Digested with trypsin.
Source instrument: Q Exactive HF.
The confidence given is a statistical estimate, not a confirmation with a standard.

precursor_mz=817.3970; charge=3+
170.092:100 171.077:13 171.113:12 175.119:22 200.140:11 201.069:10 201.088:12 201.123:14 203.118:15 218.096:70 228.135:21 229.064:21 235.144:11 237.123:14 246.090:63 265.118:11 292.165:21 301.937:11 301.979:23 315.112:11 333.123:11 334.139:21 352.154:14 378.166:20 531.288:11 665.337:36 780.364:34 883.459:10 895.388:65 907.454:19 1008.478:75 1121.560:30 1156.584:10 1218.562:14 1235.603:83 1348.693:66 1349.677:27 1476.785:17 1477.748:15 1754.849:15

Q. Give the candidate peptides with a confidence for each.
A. NMSTYVDYKINLLDDNQFTR (confidence 99%)

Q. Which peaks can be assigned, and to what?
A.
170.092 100 ?
171.077 13 ?
171.113 12 ?
175.119 22 y(1)
200.140 11 int. IN-CO
201.069 10 ?
201.088 12 ?
201.123 14 ?
203.118 15 y(3)-H2O^2
218.096 70 a(2)
228.135 21 int. IN
229.064 21 b(2)-NH3
235.144 11 ?
237.123 14 int. TY-CO
246.090 63 b(2)
265.118 11 int. TY
292.165 21 int. YK
301.937 11 ?
301.979 23 ?
315.112 11 b(3)-H2O
333.123 11 b(3)
334.139 21 ?
352.154 14 ?
378.166 20 int. YVD
531.288 11 ?
665.337 36 y(5)
780.364 34 y(6)
883.459 10 ?
895.388 65 y(7)
907.454 19 ?
1008.478 75 y(8)
1121.560 30 y(9)
1156.584 10 ?
1218.562 14 ?
1235.603 83 y(10)
1348.693 66 y(11)
1349.677 27 ?
1476.785 17 y(12)
1477.748 15 ?
1754.849 15 ?